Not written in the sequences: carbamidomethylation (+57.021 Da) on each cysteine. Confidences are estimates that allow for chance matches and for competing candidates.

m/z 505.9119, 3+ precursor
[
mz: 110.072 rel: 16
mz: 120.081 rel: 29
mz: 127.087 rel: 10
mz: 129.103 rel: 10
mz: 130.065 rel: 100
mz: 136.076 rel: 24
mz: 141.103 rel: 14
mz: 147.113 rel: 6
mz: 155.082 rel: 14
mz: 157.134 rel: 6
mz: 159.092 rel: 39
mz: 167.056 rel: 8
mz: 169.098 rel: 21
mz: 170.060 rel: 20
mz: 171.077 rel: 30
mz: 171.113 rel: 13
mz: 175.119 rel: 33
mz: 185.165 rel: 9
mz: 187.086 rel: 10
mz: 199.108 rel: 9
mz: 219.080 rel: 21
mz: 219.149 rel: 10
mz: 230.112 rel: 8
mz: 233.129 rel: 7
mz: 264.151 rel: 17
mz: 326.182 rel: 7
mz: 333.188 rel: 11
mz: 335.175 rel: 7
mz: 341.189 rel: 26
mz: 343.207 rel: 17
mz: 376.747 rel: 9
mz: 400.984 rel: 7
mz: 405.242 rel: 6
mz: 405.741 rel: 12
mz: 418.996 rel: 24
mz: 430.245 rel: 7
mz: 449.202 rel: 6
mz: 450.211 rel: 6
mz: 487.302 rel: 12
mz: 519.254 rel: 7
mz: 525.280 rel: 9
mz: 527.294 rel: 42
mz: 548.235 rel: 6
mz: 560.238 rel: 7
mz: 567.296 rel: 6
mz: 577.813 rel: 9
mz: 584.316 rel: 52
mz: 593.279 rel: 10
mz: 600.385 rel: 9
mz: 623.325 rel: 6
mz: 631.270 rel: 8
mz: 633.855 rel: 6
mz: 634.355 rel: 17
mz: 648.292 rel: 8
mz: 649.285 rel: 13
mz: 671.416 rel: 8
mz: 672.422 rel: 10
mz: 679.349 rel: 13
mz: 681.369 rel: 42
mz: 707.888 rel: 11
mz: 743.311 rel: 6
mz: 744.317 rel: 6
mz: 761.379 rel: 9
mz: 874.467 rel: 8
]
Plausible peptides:
- TPYSEAWPGPSPAR - secure
Modified residues: none; Formula: C69H98N18O21; Calculated mass: 1514.7154 Da; Error: -1.0 ppm; Intensity explained: 38%; Backbone bonds with an ion: 9 of 13; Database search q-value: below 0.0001; Source protein: Carnitine O-acetyltransferase (FRAAL1805, Q0RPS4); Position in protein: 180-193; Taxon: Frankia alni; Neutral mass: 1514.714 Da; Order taken from the database: T1-P2, Y3-S4, E5-A6, P12-A13
Peak annotations:
m/z 584.316: y6
m/z 527.294: y5
m/z 681.369: y7
m/z 159.092: imm(W)
m/z 175.119: y1
m/z 341.189: y7^2+
m/z 136.076: imm(Y)
m/z 264.151: y5^2+
m/z 343.207: y3
m/z 171.113: a2
m/z 649.285: b6
m/z 199.108: b2
m/z 631.270: b6-H2O
m/z 560.238: b5-H2O
m/z 430.245: y4
m/z 326.182: y3-NH3
m/z 567.296: y6-NH3
m/z 548.235: internal PYSEA
m/z 449.202: b4

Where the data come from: The sample originates from Frankia alni ACN14a. Conditions of this sample: strain: ACN14a. Protease: trypsin. Which instrument? Q Exactive.